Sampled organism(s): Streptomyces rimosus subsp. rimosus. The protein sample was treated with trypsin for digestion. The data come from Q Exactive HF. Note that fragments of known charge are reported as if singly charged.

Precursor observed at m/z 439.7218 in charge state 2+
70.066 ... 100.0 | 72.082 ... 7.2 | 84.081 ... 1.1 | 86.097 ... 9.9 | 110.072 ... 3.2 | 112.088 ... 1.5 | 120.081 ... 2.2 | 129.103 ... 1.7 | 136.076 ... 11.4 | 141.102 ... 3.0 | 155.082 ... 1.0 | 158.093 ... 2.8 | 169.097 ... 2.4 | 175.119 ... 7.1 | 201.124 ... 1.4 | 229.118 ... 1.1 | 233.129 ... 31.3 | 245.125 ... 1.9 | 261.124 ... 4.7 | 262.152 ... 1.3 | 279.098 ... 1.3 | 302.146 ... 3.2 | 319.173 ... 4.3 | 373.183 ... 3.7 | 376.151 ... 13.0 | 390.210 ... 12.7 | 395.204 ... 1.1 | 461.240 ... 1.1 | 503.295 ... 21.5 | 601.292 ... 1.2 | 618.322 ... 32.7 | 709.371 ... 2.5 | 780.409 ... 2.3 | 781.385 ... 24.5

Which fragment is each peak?
175.119,y1
262.152,y2
319.173,y3
390.210,y4
503.295,y5
618.322,y6
781.385,y7
261.124,b2
376.151,b3
158.093,y1-NH3
245.125,y2-NH3
302.146,y3-NH3
373.183,y4-NH3
601.292,y6-NH3
233.129,a2
201.124,DI-CO internal
229.118,DI internal
279.098,YD internal
70.066,imm(P)
86.097,imm(L/I)
112.088,imm(R-NH3)
136.076,imm(Y)

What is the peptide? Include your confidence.
PYDIAGSR
Conf.: 99%

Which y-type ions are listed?
y1, y2, y3, y4, y5, y6 and y7.